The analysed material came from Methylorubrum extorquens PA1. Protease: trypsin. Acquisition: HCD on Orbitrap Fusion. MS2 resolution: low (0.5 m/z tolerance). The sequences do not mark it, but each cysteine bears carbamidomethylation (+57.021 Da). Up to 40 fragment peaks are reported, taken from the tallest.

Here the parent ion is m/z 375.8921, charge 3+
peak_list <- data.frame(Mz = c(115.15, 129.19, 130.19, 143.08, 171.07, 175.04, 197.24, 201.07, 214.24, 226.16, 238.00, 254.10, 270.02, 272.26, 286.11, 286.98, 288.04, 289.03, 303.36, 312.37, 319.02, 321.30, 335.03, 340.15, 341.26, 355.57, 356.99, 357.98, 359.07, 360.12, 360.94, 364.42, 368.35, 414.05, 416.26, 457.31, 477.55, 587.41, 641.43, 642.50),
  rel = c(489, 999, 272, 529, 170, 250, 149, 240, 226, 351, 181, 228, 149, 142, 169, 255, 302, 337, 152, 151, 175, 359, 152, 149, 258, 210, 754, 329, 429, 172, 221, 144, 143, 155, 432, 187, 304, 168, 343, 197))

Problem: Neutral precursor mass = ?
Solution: A neutral mass of 1124.654 Da follows from (m/z − 1.00728) × 3.

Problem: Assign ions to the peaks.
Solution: 319.02 (y3), 416.26 (y4), 641.43 (y6), 321.30 (y6++), 356.99 (y7++), 143.08 (b2), 214.24 (b3), 414.05 (b5), 129.19 (y1-H2O), 115.15 (a2)

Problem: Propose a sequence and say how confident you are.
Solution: AAAVTAPKPATK
P(correct): 99%

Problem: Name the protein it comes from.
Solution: D-alanyl-D-alanine carboxypeptidase (KEC54_06915, A0AAX3WMM3), residues 425 to 436; number of other genes with the same peptide: 1.

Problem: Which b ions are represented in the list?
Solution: b2, b3 and b5.